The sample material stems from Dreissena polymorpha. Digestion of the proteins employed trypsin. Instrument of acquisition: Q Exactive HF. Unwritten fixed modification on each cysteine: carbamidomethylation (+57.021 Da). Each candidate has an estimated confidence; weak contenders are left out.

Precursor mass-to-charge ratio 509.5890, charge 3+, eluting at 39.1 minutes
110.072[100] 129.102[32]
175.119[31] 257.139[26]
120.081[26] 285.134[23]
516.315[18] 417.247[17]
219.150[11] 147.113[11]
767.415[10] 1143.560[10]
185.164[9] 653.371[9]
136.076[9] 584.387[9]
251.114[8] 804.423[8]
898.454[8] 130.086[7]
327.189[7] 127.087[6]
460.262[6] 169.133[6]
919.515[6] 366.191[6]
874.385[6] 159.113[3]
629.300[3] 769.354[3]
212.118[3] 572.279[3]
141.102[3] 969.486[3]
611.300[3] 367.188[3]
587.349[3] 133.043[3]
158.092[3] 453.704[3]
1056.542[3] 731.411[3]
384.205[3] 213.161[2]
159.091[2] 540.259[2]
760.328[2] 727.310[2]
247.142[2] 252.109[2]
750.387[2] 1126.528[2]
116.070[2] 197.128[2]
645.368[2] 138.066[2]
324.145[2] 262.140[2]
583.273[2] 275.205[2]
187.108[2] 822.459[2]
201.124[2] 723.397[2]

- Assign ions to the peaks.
    175.119 y1 +R
  417.247 y3 +LE
  516.315 y4 +V
  653.371 y5 +H
  327.189 y5^2
  767.415 y6 +N
  898.454 y7 +M
  969.486 y8 +A
  1056.542 y9 +S
  1143.560 y10 +S
  572.279 y10^2
  285.134 b2 +HF
  384.205 b3 +V
  629.300 b6 +SSA
  874.385 b8 +MN
  158.092 y1-NH3
  750.387 y6-NH3
  1126.528 y10-NH3
  366.191 b3-H2O
  540.259 b5-H2O
  611.300 b6-H2O
  257.139 a2
  159.113 VS-CO internal
  185.164 VL-CO internal
  187.108 VS internal
  213.161 VL internal
  219.150 FV-CO internal
  247.142 FV internal
  252.109 NH internal
  110.072 H immonium
  120.081 F immonium

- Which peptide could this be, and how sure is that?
  HFVSSAMNHVLER
Confidence in the match: confident

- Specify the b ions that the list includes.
  b2, b3, b6 and b8.